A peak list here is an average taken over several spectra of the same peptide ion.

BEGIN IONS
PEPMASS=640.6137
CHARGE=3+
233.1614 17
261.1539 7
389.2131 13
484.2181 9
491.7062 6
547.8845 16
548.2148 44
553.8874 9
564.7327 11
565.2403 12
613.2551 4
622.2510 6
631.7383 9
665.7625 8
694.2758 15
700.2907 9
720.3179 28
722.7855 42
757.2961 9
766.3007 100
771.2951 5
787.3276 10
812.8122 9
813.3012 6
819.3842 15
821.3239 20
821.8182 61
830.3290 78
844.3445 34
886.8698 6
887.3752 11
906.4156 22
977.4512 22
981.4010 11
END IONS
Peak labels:
484.2181,y4
613.2551,y5
700.2907,y6
787.3276,y7
844.3445,y8
981.4010,y9
564.7327,y10++
622.2510,y11++
665.7625,y12++
694.2758,y13++
722.7855,y14++
766.3007,y15++
830.3290,y16++
553.8874,y16+++
886.8698,y17++
261.1539,b2
389.2131,b3
757.2961,y15-H2O++
821.3239,y16-H2O++
821.8182,y16-NH3++
233.1614,a2
565.2403,y10++ 13C
887.3752,y17++ 13C
Leading candidate: FIQSGGSDFHGSSEHDGR (confidence 99%)
Mods: none; Explained intensity: 73%; Order taken from the database: H15-R18

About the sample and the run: The sample analysed here came from Zea mays. The technique used to fragment the peptides was CID.